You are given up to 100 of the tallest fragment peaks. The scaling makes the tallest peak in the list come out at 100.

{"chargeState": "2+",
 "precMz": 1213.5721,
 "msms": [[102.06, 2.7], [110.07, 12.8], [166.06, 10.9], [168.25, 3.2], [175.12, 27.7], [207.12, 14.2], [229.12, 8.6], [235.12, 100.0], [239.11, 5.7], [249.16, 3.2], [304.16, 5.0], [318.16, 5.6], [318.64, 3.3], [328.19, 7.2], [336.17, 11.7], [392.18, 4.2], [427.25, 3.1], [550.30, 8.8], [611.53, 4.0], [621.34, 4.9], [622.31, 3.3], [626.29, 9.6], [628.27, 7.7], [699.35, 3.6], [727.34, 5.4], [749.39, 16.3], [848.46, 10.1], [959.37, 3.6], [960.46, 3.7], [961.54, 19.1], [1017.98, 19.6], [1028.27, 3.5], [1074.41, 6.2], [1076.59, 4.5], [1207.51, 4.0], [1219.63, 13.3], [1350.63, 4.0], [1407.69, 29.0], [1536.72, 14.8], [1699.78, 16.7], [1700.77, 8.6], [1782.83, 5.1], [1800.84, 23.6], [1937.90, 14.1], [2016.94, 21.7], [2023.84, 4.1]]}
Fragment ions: 110.07: imm. H, 175.12: y1, 207.12: int PH-CO, 229.12: int DL, 235.12: int PH, 239.11: int HT, 249.16: a2, 304.16: y2, 328.19: int DLV, 336.17: int PHT, 392.18: b3, 550.30: y4, 621.34: y5, 626.29: b5, 628.27: int PHTYE, 727.34: b6, 749.39: y6, 848.46: y7, 960.46: y16-H2O^2+, 961.54: y8, 1017.98: y17^2+, 1076.59: y9, 1207.51: b10, 1219.63: y10, 1407.69: y12, 1536.72: y13, 1699.78: y14, 1782.83: y15-H2O, 1800.84: y15, 1937.90: y16, 2016.94: y17-H2O
Top candidate: IYDPHTYEGME(+14.02)DLVQAFVER, high, 85% or IYDPHTYEGMED(+14.02)LVQAFVER, very low, 5%
Formula: C109H160N26O35S
Monoisotopic mass: 2425.1260 Da
Precursor error: +1.5 ppm
Explained intensity: 87%
Bond coverage: 15 of 19
Species: Bacillus subtilis
Observed mass: 2425.130 Da
Order not fixed by the main ion series: I1-D3, G9-M10, F17-V18

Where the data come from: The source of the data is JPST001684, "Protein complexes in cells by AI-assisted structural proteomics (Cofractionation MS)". Sampled organism(s): Bacillus subtilis subsp. subtilis str. 168. Sample conditions: strain: 168. The peptides result from digestion with trypsin. Instrument of acquisition: Q Exactive.